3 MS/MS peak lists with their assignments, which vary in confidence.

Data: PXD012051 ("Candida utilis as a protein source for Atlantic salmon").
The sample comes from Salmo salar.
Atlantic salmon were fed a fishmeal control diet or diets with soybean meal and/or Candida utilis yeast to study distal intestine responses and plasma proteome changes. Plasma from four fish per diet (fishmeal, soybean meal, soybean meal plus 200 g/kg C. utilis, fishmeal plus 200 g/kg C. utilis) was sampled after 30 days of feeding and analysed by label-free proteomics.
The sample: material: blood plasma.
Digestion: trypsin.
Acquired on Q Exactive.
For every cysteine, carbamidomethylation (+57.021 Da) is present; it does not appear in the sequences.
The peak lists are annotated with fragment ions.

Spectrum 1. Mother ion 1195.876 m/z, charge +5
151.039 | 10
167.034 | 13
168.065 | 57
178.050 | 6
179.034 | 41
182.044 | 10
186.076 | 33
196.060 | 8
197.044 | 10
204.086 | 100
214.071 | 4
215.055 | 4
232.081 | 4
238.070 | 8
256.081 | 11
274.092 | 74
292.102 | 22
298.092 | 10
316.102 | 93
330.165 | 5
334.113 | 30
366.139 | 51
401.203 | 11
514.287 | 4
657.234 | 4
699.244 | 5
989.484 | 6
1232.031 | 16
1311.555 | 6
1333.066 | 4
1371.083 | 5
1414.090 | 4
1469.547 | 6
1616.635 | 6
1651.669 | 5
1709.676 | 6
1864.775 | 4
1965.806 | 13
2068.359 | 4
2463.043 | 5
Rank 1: no peptide assigned

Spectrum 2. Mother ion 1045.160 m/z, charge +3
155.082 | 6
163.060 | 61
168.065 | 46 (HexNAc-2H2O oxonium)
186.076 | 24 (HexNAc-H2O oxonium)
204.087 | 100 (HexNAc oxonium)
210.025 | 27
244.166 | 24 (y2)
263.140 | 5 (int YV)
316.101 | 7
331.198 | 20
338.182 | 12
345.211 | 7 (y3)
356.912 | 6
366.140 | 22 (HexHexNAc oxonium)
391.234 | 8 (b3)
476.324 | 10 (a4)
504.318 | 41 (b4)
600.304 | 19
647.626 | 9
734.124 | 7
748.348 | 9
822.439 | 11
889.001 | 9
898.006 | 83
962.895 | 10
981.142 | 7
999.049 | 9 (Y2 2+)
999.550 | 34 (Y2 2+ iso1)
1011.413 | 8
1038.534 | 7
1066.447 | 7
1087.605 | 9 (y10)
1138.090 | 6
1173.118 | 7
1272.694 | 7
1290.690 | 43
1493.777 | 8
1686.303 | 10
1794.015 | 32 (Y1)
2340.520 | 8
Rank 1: KYVLPAFN[Glycan:HexNAc2Hex7]VTLTPK isolated at M+2
Posterior probability: 0.90

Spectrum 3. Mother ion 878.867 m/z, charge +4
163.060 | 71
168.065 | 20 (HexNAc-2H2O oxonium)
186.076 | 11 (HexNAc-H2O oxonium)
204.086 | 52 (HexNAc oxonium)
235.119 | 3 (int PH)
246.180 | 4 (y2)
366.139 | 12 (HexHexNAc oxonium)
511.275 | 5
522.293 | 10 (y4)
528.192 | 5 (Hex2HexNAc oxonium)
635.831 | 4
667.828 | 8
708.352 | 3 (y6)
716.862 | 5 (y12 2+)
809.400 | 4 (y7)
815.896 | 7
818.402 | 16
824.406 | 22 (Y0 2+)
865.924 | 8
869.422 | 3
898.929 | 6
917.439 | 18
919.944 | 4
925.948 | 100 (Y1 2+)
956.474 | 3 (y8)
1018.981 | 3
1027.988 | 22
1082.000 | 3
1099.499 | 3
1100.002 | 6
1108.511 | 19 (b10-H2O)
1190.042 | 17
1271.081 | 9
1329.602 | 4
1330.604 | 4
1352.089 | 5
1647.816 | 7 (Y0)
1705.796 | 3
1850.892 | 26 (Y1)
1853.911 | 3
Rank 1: NTPHKN[Glycan:HexNAc2Hex9]FTADFEVK
Posterior probability: 0.90